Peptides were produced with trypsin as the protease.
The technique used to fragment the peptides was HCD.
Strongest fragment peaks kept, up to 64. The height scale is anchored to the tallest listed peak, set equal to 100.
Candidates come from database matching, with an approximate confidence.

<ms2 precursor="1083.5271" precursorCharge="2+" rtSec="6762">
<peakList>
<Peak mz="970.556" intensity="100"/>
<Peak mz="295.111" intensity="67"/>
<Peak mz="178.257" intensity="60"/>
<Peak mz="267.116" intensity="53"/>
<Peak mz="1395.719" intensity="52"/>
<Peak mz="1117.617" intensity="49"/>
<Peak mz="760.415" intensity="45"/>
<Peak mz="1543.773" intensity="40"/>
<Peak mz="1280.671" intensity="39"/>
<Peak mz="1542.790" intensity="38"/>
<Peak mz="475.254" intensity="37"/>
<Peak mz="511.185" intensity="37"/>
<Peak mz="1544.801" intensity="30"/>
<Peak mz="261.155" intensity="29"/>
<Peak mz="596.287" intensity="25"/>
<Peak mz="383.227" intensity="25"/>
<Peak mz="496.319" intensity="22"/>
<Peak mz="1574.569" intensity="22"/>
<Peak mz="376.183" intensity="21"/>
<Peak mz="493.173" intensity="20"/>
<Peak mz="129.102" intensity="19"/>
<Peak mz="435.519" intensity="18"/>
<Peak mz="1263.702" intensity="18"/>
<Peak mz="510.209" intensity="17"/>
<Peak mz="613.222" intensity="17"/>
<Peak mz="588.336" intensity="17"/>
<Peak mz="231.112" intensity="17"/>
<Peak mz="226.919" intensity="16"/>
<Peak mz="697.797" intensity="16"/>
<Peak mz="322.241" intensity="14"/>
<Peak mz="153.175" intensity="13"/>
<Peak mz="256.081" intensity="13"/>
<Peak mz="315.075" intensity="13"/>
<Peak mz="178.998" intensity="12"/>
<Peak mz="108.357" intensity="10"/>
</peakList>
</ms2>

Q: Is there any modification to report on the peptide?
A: Yes, the following: oxidation on M1.

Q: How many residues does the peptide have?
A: Number of residues: 18.

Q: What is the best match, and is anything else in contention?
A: M(ox)FTDLFDYFPITALVDNK
Assignment confidence: confident

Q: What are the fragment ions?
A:
y2 +NK 261.155
y3 +D 376.183
y4 +V 475.254
y5 +L 588.336
y7 +TA 760.415
y9 +PI 970.556
y10 +F 1117.617
y11 +Y 1280.671
y12 +D 1395.719
y13 +F 1542.790
b2 +M(ox)F 295.111
b4 +TD 511.185
y1-H2O 129.102
b2-CH4SO 231.112
b4-H2O 493.173
a2 267.116
PITA internal 383.227

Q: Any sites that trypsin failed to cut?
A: No missed cleavages.